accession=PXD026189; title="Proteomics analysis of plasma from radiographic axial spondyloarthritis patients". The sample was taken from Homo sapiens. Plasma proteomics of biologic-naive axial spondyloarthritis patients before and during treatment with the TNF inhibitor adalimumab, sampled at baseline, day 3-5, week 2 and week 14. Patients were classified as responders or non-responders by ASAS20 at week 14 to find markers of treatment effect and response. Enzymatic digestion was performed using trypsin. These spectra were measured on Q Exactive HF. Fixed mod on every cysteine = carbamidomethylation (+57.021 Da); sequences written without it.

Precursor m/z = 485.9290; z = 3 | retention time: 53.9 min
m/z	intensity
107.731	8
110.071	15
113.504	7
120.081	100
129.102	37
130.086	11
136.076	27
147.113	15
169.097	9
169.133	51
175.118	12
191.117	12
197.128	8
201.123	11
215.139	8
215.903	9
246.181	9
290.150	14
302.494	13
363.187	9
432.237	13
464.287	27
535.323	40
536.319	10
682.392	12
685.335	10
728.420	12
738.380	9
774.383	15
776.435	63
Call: FRQPSSAFAAFVK 99%
PTMs: none
Elemental formula: C69H102N18O17
Precursor mass error: -1.3 ppm
Bonds covered: 7 of 12
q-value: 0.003
Cleavage: one end was not made by the enzyme
Ions assigned:
  120.081 immonium F
  129.102 y1-H2O
  130.086 y1-NH3
  147.113 y1
  197.128 y3^2+
  246.181 y2
  290.150 int AFA
  432.237 b3
  464.287 y4
  535.323 y5
  682.392 y6
  685.335 b6-H2O
  774.383 b7